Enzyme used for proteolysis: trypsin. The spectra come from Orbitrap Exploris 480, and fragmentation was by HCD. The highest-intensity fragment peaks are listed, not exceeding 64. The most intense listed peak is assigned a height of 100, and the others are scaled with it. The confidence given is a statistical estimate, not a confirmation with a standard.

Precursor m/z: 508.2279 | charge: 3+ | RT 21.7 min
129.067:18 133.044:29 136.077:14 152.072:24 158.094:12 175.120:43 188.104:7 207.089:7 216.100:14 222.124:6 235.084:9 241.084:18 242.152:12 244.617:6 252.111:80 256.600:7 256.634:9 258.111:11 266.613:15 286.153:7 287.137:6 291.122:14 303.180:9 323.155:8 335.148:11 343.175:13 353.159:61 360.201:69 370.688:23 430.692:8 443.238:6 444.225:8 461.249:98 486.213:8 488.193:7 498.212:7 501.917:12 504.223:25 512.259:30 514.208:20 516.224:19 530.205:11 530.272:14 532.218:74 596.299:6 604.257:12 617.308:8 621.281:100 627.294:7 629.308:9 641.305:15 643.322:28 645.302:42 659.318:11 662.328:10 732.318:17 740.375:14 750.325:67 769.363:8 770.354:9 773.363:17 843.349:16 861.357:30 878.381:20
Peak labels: none made
Assignment: none found